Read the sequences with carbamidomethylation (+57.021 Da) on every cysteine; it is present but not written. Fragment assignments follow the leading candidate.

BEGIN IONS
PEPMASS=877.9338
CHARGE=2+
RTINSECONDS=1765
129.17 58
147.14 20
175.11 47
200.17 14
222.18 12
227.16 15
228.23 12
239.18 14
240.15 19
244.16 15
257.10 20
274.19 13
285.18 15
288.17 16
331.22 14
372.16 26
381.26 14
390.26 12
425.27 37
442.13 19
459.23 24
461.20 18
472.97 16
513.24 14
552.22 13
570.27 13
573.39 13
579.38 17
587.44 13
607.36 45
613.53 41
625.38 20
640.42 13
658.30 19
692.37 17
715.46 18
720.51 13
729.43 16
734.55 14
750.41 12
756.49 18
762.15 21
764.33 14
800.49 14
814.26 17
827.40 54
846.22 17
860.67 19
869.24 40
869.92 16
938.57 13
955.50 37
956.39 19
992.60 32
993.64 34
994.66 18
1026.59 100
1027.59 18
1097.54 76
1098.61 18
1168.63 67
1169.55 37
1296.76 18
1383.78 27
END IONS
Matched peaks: 175.11 (y1), 288.17 (y2), 425.27 (y3), 625.38 (y5), 756.49 (y6), 827.40 (y7), 955.50 (y8), 1026.59 (y9), 1097.54 (y10), 1168.63 (y11), 1296.76 (y12), 1383.78 (y13), 692.37 (y13(2+)), 257.10 (b2), 372.16 (b3), 459.23 (b4), 658.30 (b6), 729.43 (b7), 800.49 (b8), 734.55 (b14(2+)), 607.36 (y5-H2O), 239.18 (b2-H2O), 240.15 (b2-NH3), 442.13 (b4-NH3), 570.27 (b5-NH3), 869.24 (prec-H2O(2+)), 956.39 (y8+i), 1027.59 (y9+i), 1098.61 (y10+i), 1169.55 (y11+i)
Plausible peptides:
1. KQDSQAAAQAMAEHIR - 0.99
Mods: none; Formula: C71H119N25O25S; Calculated mass: 1753.8530 Da; Precursor error: +0.0 ppm; Matched intensity: 59%; Cleavages seen: 13 of 15; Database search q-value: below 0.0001; Protein's organism: Mycolicibacterium smegmatis; Measured neutral mass: 1753.853 Da; Order taken from the database: K1-Q2, A12-E13

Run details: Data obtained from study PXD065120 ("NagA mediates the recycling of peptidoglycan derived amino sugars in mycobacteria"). The sample was prepared from Mycolicibacterium smegmatis. Recorded for this sample: material: whole cells; medium: Middlebrook 7H9; time: mid-exponential phase (OD600 0.8); genotype: wild type. The proteins were cleaved with trypsin. Data were collected on Orbitrap Fusion. Fragments were measured at unit resolution, so match them within 0.5 m/z.